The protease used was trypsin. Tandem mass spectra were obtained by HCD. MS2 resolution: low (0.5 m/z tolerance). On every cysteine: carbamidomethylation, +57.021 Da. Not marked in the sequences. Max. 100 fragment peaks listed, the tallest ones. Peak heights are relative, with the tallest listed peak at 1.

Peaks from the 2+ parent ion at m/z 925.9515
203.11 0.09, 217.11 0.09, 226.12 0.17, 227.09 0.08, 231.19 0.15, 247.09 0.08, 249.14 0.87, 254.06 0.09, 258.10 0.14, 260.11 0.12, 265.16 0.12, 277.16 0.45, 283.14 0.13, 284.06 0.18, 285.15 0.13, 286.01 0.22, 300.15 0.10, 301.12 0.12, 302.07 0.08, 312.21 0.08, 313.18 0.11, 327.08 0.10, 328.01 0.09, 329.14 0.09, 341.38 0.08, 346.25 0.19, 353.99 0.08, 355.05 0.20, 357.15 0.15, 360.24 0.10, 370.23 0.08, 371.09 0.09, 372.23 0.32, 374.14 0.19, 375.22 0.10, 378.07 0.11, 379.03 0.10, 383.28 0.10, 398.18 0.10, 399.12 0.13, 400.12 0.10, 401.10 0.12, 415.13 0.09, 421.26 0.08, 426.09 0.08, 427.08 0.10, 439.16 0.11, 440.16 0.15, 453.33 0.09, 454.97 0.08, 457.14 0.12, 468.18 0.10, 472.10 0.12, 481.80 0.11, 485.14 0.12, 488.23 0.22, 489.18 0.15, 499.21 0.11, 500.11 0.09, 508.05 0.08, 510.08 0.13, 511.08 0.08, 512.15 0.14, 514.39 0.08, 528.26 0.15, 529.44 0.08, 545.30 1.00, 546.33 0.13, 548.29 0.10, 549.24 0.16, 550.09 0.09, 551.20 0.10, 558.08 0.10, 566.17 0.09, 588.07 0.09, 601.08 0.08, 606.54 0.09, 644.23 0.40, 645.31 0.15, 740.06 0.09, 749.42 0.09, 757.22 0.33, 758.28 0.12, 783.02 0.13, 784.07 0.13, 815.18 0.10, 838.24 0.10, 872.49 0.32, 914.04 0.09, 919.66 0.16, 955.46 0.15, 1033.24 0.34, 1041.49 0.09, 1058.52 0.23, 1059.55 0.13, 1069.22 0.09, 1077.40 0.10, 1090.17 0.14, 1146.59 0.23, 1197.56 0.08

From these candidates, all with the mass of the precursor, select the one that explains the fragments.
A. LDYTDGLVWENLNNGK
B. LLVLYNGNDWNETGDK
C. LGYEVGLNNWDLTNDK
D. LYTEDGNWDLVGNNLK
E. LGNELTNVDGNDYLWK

Pick D, LYTEDGNWDLVGNNLK.

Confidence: 99%
What each peak is: 249.14 = a2 | 260.11 = y2 | 277.16 = b2 | 357.15 = y3-NH3 | 360.24 = b3-H2O | 374.14 = y3 | 378.07 = b3 | 488.23 = y4 | 528.26 = y5-NH3 | 545.30 = y5 | 546.33 = y5 iso1 | 644.23 = y6 | 645.31 = y6 iso1 | 757.22 = y7 | 758.28 = y7 iso1 | 872.49 = y8 | 1041.49 = y9-NH3 | 1058.52 = y9 | 1059.55 = y9 iso1 | 1077.40 = b9-NH3